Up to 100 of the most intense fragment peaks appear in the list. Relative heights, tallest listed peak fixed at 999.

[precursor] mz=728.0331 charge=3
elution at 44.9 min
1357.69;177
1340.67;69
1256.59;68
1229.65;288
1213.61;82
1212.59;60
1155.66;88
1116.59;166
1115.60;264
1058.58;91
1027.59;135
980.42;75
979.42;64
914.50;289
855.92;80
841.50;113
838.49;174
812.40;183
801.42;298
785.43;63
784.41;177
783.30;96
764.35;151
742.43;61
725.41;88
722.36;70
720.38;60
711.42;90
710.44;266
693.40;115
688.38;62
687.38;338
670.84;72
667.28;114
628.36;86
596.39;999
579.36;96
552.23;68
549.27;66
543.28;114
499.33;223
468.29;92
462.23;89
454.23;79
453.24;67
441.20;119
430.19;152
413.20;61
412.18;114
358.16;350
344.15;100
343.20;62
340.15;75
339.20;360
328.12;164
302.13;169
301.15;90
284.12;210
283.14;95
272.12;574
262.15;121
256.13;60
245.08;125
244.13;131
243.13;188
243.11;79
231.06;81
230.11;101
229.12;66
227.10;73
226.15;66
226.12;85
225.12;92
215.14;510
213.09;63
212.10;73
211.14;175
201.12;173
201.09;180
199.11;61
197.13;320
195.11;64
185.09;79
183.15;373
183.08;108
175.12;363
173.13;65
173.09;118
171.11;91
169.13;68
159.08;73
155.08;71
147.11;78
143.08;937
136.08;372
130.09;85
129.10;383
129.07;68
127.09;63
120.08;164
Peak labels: 147.11 = y1, 499.33 = y4, 596.39 = y5, 710.44 = y6, 838.49 = y7, 1058.58 = y9, 1115.60 = y10, 1229.65 = y11, 1357.69 = y12, 784.41 = y14^2, 143.08 = b2, 272.12 = b3, 129.10 = y1-18, 130.09 = y1-17, 579.36 = y5-17, 693.40 = y6-17, 1212.59 = y11-17, 1340.67 = y12-17, 670.84 = y12-17^2, 244.13 = a3, 722.36 = precursor-17^3, 328.12 = internal DDP, 339.20 = internal PLQ, 340.15 = internal EID-18, 344.15 = internal IDD, 358.16 = internal EID, 441.20 = internal IDDP, 453.24 = internal PLQN, 454.23 = internal DPLQ, 136.08 = Imm-Y, 1213.61 = y11-17 iso1
Peptide: AAEIDDPLQNGGYQNPPRVK
Estimated confidence: 99%
Runners-up: none
Modified residues: none; Calculated mass: 2181.0814 Da; Explained intensity: 45%; Termini: one end was not made by the enzyme; Order not shown by the fragments: I4-D6, P7-L8, G12-Y13, P17-V19

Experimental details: Recorded for this sample: material: conidial surface peptides (trypsin shaving); medium: potato dextrose agar. Cleaved with trypsin. The instrument in this experiment was Q Exactive HF.